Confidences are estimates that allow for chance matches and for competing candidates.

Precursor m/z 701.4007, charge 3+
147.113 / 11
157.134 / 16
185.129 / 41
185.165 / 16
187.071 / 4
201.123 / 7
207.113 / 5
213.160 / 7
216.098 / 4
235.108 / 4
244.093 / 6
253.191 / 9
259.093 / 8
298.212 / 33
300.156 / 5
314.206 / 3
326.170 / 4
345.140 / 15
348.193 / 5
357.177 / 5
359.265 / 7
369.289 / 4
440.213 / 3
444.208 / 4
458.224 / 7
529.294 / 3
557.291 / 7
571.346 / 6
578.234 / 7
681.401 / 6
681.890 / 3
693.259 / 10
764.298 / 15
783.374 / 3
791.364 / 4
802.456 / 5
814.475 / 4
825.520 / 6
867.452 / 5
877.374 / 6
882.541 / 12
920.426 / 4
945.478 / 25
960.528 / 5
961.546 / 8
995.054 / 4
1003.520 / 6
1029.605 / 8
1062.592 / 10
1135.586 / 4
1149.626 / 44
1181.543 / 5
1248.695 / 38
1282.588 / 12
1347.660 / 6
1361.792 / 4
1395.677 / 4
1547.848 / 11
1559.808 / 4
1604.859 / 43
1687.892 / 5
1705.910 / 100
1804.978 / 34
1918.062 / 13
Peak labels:
- y1 +K, 147.113
- y3 +LV, 359.265
- y5 +PD, 571.346
- y7 +SR, 814.475
- y8 +F, 961.546
- y9 +T, 1062.592
- y10 +S, 1149.626
- y11 +V, 1248.695
- y14 +GEI, 1547.848
- y15 +G, 1604.859
- y16 +T, 1705.910
- y17 +V, 1804.978
- y18 +L, 1918.062
- y19^2+ +A, 995.054
- b2 +LA, 185.129
- b3 +L, 298.212
- y16-18, 1687.892
- a2, 157.134
- internal-LV-28, 185.165
- internal-GE, 187.071
- internal-VT, 201.123
- internal-FS-28, 207.113
- internal-LV, 213.160
- internal-TGG, 216.098
- internal-FS, 235.108
- internal-GGE, 244.093
- internal-GEI, 300.156
- internal-LVT, 314.206
- internal-PDL, 326.170
- internal-TGGE, 345.140
- internal-GGEI, 357.177
Peptide: LALVTGGEIVSTFSRPDLVK
Probability correct: 0.99
Could also be: none found
Modifications: none; Chemical formula: C95H160N24O29; Precursor mass error: +0.9 ppm; Matched intensity: 70%; Protein: T-complex protein 1 subunit beta (NEMVEDRAFT_v1g124119, A7SMT4); Protein's organism: Nematostella vectensis; Observed mass: 2101.180 Da

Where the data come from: The sample derives from Nematostella vectensis. Proteins were proteolysed with trypsin. The experiment used Q Exactive as its mass spectrometer. Note that fragments of known charge are reported as if singly charged.